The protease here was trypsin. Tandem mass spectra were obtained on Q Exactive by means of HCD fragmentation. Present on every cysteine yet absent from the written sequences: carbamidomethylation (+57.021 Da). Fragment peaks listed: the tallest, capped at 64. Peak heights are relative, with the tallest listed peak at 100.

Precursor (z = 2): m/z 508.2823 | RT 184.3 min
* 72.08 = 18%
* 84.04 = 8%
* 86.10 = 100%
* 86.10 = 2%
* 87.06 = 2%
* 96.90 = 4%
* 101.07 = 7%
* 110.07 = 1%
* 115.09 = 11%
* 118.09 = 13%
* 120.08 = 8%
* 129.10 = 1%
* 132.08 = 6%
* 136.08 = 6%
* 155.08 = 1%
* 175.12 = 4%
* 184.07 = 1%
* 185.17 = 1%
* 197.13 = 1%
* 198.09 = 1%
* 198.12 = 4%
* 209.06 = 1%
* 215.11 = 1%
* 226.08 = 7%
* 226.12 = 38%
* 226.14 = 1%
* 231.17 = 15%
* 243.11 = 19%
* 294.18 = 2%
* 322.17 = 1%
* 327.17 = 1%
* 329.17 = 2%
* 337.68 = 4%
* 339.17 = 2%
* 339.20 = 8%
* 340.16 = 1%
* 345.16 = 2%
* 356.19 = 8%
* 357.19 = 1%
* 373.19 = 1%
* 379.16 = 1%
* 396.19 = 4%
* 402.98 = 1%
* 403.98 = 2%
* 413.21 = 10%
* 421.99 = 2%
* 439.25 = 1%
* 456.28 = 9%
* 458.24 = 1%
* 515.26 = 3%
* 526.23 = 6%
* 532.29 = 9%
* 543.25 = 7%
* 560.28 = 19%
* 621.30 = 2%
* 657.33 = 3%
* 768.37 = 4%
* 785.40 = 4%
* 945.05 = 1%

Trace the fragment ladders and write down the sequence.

The precursor ion (m/z 508.2823, charge 2+) has a neutral mass of 1014.550 Da.

With water plus a proton (19.018) as the starting point, the y ladder from the C-terminus reads:
y1 118.09: +99.07 = V
y2 231.17: +113.08 = L/I
y4 456.28: +225.11 = a gap that fits P + Q (order open)
Gap from the last y ion to MH+: 559.28 = a gap, not read here

The b ladder begins at 1.007 (a proton) and is read from the N-terminus:
b2 243.11: +242.10 = a gap that fits N + Q (order open)
b3 356.19: +113.08 = L/I
b4 413.21: +57.02 = G
b5 560.28: +147.07 = F
b6 657.33: +97.05 = P
b7 785.40: +128.07 = Q
(MH+ - H2O) less the final b ion: 212.15 = a gap that fits L/I + V (order open)

These steps get as far as [gap 242.10]LGFPQLV, leaving the gaps open. Leu and Ile weigh the same, so both are written L.

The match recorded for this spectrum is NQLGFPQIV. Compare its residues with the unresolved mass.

NQ weighs 242.102, for the gap of 242.10.
Calculated mass 1014.550 Da; observed 1014.550 Da.

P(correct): 99%
Annotation: 72.08: imm. V, 84.04: imm. Q-NH3, 86.10: imm. L/I, 87.06: a1, 101.07: imm. Q, 118.09: y1, 120.08: imm. F, 198.12: internal PQ-CO, 215.11: a2, 226.08: b2-NH3, 226.12: internal PQ, 231.17: y2, 243.11: b2, 339.17: b3-NH3, 339.20: internal PQI, 356.19: b3, 373.19: internal FPQ, 396.19: b4-NH3, 413.21: b4, 439.25: y4-NH3, 456.28: y4, 532.29: a5, 543.25: b5-NH3, 560.28: b5, 657.33: b6, 768.37: b7-NH3, 785.40: b7